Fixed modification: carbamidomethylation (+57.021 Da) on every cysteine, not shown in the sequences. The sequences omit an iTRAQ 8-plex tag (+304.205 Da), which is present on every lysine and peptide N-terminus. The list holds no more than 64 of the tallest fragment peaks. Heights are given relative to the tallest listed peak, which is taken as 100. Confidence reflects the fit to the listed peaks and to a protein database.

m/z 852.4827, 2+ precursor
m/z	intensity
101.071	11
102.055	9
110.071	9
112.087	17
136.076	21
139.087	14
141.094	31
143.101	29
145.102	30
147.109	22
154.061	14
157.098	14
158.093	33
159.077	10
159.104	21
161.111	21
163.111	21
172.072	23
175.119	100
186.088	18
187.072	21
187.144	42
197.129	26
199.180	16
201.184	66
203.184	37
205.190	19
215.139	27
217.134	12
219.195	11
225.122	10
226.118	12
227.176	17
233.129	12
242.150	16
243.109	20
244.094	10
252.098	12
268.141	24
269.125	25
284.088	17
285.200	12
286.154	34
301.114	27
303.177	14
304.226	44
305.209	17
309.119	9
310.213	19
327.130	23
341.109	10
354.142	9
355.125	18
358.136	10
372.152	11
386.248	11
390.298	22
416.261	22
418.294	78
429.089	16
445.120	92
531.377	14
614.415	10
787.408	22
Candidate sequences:
1. LLTIGDANGEIQR: 0.99
PTMs: only the fixed ones
Error: -0.7 ppm
Bonds covered: 6 of 12
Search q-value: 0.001
Protein: Histone-arginine methyltransferase CARM1 (Carm1, Q4AE70)
Protein positions: 38-50
Measured neutral mass: 1702.951 Da
Fragment assignments:
- Imm-Q, 101.071
- Imm-E, 102.055
- Imm-R-NH3, 112.087
- y1-NH3, 158.093
- y1, 175.119
- ANG internal, 243.109
- GDA internal, 244.094
- y2-NH3, 286.154
- DAN internal, 301.114
- y2, 303.177
- tag ion, 305.209
- GDAN internal, 358.136
- ANGE internal, 372.152
- a1, 390.298
- y3, 416.261
- b1, 418.294
- b2, 531.377
- b3-H2O, 614.415
- y7, 787.408

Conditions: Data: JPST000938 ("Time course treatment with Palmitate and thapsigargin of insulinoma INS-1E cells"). Organism: Rattus rattus. Experimental condition: material: INS-1E insulinoma cells; strain: INS-1E. Peptides were produced with trypsin as the protease. Instrument: LTQ Orbitrap Velos, HCD.